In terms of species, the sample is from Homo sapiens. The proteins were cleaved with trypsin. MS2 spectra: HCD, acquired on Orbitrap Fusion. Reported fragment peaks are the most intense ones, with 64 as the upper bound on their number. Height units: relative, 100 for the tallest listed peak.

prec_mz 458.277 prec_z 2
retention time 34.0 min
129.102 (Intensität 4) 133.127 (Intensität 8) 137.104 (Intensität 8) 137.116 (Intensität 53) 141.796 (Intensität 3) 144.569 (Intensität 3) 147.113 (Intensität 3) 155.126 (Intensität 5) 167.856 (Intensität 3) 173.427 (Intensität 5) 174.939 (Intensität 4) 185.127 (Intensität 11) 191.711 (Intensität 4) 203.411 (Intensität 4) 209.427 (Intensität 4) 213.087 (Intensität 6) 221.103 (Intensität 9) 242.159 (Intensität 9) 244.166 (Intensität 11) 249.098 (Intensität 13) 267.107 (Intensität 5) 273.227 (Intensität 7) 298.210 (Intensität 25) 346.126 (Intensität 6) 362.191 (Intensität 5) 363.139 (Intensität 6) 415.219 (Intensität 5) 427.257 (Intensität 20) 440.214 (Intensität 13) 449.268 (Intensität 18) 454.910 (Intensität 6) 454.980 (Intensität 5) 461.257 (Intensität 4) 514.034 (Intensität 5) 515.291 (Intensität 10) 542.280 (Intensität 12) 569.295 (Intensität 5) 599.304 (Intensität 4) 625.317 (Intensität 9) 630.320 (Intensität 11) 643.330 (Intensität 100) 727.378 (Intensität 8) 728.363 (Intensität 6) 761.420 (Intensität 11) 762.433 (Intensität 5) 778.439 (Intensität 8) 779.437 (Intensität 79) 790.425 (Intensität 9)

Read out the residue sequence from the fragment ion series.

In neutral form, the 2+ precursor at m/z 458.277 has a mass of 914.539 Da.

y ions read from the C-terminal end; the starting point is water plus a proton (19.018):
y1 185.127: +166.109 = R(+10.01)
y2 298.210: +113.083 = L/I
y3 427.257: +129.047 = E
y4 542.280: +115.023 = D
y5 643.330: +101.050 = T
y6 779.437: +136.107 = K(+8.01)
Going from the last y ion to the whole peptide (MH+): 136.11 = K(+8.01)

K[Label:13C(6)15N(2)]K[Label:13C(6)15N(2)]TDELR[Label:13C(6)15N(4)] is the matched peptide, and its calculated mass is 914.540 Da. Caveat: nothing in these steps tells L from I.

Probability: 99%
Ions assigned: {"y5+": 643.330, "y6+": 779.437, "y2+": 298.210, "y3+": 427.257, "precursor-H2O++": 449.268, "y4+": 542.280, "y1+": 185.127, "y6-H2O+": 761.420, "y5-H2O+": 625.317, "b2+": 273.227, "internal TDE": 346.126}